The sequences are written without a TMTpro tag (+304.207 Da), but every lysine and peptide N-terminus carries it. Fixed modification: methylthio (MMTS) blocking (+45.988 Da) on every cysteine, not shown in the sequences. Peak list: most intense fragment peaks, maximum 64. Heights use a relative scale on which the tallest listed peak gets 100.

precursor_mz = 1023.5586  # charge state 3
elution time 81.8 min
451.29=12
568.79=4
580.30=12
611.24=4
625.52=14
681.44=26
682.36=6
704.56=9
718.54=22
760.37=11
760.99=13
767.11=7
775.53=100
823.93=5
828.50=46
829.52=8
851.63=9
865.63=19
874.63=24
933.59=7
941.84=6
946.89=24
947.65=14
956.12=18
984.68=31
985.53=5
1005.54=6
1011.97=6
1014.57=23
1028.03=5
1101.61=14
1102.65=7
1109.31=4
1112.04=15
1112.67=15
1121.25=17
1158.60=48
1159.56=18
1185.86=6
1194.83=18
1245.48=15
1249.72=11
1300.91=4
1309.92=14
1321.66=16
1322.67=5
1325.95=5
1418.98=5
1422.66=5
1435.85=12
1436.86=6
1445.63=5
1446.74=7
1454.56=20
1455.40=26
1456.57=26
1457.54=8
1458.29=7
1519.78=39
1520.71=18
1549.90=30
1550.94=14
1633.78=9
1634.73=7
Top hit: NKPTSLWNPTYGSWFTEK, secure
PTMs: only the fixed ones
Share of listed intensity explained: 77%
Backbone bonds with an ion: 15 of 17
Organism: Homo sapiens
Stretches of unproven order: P3-S5
Assigned peaks:
  451.29 y1+
  580.30 y2+
  681.44 y3+
  828.50 y4+
  1014.57 y5+
  1101.61 y6+
  1158.60 y7+
  1321.66 y8+
  1422.66 y9+
  1519.78 y10+
  760.37 y10++
  1633.78 y11+
  1325.95 y17++
  851.63 b2+
  568.79 b5++
  1249.72 b6+
  625.52 b6++
  1435.85 b7+
  718.54 b7++
  1549.90 b8+
  775.53 b8++
  823.93 b9++
  874.63 b10++
  956.12 b11++
  984.68 b12++
  1028.03 b13++
  1121.25 b14++
  1194.83 b15++
  1245.48 b16++
  1309.92 b17++
  865.63 b10-H2O++
  1112.04 b14-H2O++
  1185.86 b15-H2O++
  1300.91 b17-H2O++
  682.36 y3+ isotope
  829.52 y4+ isotope
  1102.65 y6+ isotope
  1159.56 y7+ isotope
  1322.67 y8+ isotope
  1436.86 b7+ isotope
  1520.71 y10+ isotope
  1550.94 b8+ isotope
  1634.73 y11+ isotope

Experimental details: organism=Homo sapiens. Recorded for this sample: strain: neuroblastoma cell line expressing inducible ALK-BirA*; material: cells; extract: streptavidin pull-down of biotinylated proteins. Protein digestion was performed with trypsin. Run on Orbitrap Fusion Lumos, fragmented with CID. MS2 resolution: low (0.5 m/z tolerance).